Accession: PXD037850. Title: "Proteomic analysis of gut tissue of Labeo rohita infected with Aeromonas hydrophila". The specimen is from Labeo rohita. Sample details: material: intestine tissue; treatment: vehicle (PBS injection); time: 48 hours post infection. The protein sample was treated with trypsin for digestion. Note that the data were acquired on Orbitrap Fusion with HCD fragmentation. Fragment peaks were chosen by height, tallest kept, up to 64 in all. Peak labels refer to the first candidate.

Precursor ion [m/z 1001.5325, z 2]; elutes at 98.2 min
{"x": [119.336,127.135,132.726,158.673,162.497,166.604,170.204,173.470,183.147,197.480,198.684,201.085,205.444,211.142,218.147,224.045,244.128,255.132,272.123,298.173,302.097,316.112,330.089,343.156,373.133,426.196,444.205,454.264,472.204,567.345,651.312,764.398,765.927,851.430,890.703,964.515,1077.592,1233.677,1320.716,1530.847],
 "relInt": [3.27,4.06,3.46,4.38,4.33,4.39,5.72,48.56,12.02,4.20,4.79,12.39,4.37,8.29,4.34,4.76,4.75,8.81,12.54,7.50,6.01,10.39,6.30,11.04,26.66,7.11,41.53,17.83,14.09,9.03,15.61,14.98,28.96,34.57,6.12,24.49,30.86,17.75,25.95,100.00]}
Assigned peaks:
- y(6), 651.312
- y(7) +L, 764.398
- y(8) +S, 851.430
- y(9) +L, 964.515
- y(10) +L, 1077.592
- y(12) +GV, 1233.677
- y(13) +S, 1320.716
- y(15) +PL, 1530.847
- y(15)^2, 765.927
- b(2) +AE, 201.085
- b(3) +D, 316.112
- b(4) +G, 373.133
- b(5) +V, 472.204
- a(5), 444.205
- int(PL-28), 183.147
- int(PL), 211.142
- int(SGV), 244.128
- int(DGV), 272.123
- int(PLS), 298.173
- int(EDG), 302.097
- int(PLSGV), 454.264
- int(PLSGVL), 567.345
Ranked matches:
#1 AEDGVPLSGVLLSLSGANFR, probability 0.99
Modifications: none
Theoretical neutral mass: 2001.0531 Da
Cleavages seen: 11 of 19
From protein: Nodal modulator 1 (H4Q32_011922, A0ABQ8MM04)
Position in protein: 870-889
Stretches of unproven order: A1-E2, P6-L7, G9-V10, S15-R20